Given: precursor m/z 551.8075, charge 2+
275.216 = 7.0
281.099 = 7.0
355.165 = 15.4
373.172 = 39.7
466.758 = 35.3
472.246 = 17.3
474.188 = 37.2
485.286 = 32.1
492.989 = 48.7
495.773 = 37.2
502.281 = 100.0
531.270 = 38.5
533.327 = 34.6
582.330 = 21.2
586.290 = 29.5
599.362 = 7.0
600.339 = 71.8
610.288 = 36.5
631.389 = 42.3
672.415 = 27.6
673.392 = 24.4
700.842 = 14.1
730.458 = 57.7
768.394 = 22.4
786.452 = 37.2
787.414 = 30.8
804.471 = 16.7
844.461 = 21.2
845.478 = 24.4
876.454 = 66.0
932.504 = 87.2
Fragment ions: y6 = 631.39; y7 = 730.46; y8 = 845.48; y9 = 932.50; y9++ = 466.76; y10++ = 502.28; b4 = 373.17; b5 = 472.25; b6 = 600.34; b4-H2O = 355.17; b6-H2O = 582.33
Possible peptides:
#1 VASDVKAGDIK, 0.99
Mods: none
Monoisotopic mass: 1101.6030 Da
Mass error: -2.3 ppm
Neutral mass: 1101.600 Da

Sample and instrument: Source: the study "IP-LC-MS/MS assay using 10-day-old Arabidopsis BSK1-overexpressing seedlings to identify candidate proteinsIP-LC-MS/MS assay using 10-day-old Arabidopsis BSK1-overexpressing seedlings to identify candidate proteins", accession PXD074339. Source species: Arabidopsis thaliana. Conditions of this sample: material: seedlings; time: 10 days; extract: anti-GFP immunoprecipitation. The sample was digested using trypsin. Instrument used: timsTOF Pro. Fragmentation used: CID.